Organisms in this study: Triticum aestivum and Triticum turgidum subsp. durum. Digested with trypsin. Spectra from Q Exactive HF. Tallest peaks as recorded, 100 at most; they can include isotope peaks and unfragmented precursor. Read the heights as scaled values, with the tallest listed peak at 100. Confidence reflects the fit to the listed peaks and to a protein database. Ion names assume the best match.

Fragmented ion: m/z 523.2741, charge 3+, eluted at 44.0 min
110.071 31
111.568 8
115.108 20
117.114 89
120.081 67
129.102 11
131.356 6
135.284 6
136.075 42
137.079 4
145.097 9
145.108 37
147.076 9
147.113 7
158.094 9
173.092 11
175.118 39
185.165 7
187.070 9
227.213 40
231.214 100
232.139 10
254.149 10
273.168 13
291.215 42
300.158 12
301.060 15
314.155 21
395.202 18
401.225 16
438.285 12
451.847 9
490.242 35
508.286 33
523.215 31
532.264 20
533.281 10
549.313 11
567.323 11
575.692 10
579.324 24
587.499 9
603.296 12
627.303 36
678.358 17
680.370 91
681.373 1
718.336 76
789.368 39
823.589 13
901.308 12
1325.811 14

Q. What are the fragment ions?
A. 175.12 y1 | 232.14 y2 | 395.20 y3 | 508.29 y4 | 579.32 y5 | 680.37 y6 | 273.17 b1 | 401.23 b2 | 532.26 b3 | 603.30 b4 | 789.37 b6 | 158.09 y1-NH3 | 145.10 internal TA-CO | 173.09 internal TA | 187.07 internal AD | 136.08 imm(Y) | 145.11 whole tag | 115.11 reporter | 117.11 reporter | 137.08 imm(Y) isotope | 681.37 y6 isotope

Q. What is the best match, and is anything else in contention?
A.
  [iTRAQ4plex]-QQMADAVTALYGR [confident, 99%]

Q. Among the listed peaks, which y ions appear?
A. y1, y2, y3, y4, y5 and y6.

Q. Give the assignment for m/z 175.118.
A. The annotation at m/z 175.118 is y1, which stands for the last residue (R), charge 1+.